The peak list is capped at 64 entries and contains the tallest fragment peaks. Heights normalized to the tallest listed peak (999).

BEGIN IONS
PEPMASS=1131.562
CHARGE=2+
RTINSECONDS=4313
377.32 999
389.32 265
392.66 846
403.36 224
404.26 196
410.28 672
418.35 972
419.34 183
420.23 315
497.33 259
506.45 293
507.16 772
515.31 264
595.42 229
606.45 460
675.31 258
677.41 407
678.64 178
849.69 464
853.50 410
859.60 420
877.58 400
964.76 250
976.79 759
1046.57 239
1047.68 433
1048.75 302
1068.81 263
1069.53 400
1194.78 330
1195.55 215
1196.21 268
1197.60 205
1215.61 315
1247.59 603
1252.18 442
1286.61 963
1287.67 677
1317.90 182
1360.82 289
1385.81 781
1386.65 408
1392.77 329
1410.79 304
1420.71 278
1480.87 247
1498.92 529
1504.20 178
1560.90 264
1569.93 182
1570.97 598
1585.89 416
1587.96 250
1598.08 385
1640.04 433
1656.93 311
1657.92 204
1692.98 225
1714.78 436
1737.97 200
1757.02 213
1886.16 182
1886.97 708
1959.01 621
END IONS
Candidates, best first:
- [iTRAQ8plex]-SDVASLVAFGGTPYTDSDR, secure
Molecular formula: C91[13C]7H152N25[15N]O35 | Theoretical neutral mass: 2261.1119 Da | Matched intensity: 47% | Bonds covered: 11 of 18 | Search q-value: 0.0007 | From protein: Kelch-like family member 26 (Klhl26, A0ABK0LIM8) | Residues: 332-350 | Neutral mass: 2261.109 Da | Residues whose order the peaks leave open: S1-D2, G11-T12, P13-D16, S17-R19
Assigned peaks: 377.32 (y3); 853.50 (y7); 506.45 (y9(2+)); 1068.81 (y10); 1215.61 (y11); 1286.61 (y12); 1385.81 (y13); 1498.92 (y14); 1585.89 (y15); 1656.93 (y16); 507.16 (b2); 606.45 (b3); 677.41 (b4); 877.58 (b6); 976.79 (b7); 1047.68 (b8); 1194.78 (b9); 1886.16 (b16); 497.33 (y9-18(2+)); 1197.60 (y11-18); 1480.87 (y14-18); 1737.97 (y17-18); 859.60 (b6-18); 1048.75 (b8 13C); 1287.67 (y12 13C); 1386.65 (y13 13C); 1657.92 (y16 13C)

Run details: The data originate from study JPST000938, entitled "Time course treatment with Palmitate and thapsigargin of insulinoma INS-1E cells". The sample was taken from Rattus rattus. Sample details: material: INS-1E insulinoma cells; strain: INS-1E. Enzyme: trypsin. Fragmentation: CID; instrument: LTQ Orbitrap Velos. Fragment tolerance: 0.5 m/z.